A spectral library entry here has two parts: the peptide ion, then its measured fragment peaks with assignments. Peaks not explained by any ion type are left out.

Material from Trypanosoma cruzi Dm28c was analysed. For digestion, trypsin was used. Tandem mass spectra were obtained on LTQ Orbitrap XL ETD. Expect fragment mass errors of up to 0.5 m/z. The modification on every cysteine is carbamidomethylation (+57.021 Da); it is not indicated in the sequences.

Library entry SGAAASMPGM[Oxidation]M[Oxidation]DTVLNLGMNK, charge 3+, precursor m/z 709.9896
358.3, 5 = b5 / 392.2, 3 = y3 / 449.3, 10 = y4 / 558.2, 16 = b7-H2O / 559.3, 6 = b7-H2O iso1 / 562.3, 7 = y5 / 576.3, 13 = b7 / 577.3, 4 = b7 iso1 /
611.8, 8 = b13-H2O++ / 676.4, 17 = y6 / 768.1, 25 = y14-H2O++ / 777.0, 100 = y14++ / 789.4, 19 = y7 / 790.4, 10 = y7 iso1 / 840.5, 13 = b17++ / 842.3, 10 = y15++ /
885.8, 11 = y16++ / 888.5, 5 = y8
Probability: 98%

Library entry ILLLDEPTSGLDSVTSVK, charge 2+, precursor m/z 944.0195
340.3, 5 = b3 / 425.4, 4 = a4 / 434.3, 5 = y4 / 568.4, 4 = b5 / 620.5, 5 = y6 / 697.5, 8 = b6 / 698.4, 3 = b6 iso1 / 735.4, 7 = y7 /
794.4, 3 = b7 / 830.7, 10 = y16++ / 848.6, 3 = y8 / 905.6, 16 = y9 / 906.5, 7 = y9 iso1 / 992.5, 11 = y10 / 993.6, 5 = y10 iso1 / 1152.6, 3 = b11 /
1172.5, 5 = y12-H2O / 1190.6, 100 = y12 / 1191.6, 46 = y12 iso1 / 1319.6, 22 = y13 / 1320.7, 7 = y13 iso1 / 1434.7, 26 = y14 / 1547.8, 5 = y15 / 1548.7, 3 = y15 iso1
Probability: 99%

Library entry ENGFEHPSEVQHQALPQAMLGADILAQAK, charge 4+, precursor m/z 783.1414
346.3, 7 = y3 / 417.3, 24 = y4 / 418.3, 5 = y4 iso1 / 530.4, 14 = y5 / 531.4, 5 = y5 iso1 / 643.6, 24 = y6 / 644.5, 6 = y6 iso1 / 667.6, 80 = b18+++ /
711.3, 34 = b19+++ / 714.3, 3 = b6 / 748.9, 40 = b20+++ / 758.5, 21 = y7 / 759.5, 6 = y7 iso1 / 829.7, 41 = y8 or b23+++ / 843.7, 20 = b15-H2O++ / 852.6, 44 = b15++ /
886.5, 87 = y9 / 887.5, 36 = y9 iso1 / 905.5, 80 = b25+++ / 965.2, 21 = b17++ / 971.9, 21 = b27+++ / 999.6, 16 = y10 / 1000.7, 100 = b18++ / 1066.2, 69 = b19++ /
1122.7, 12 = b20++ / 1244.2, 16 = b23++
Probability: 99%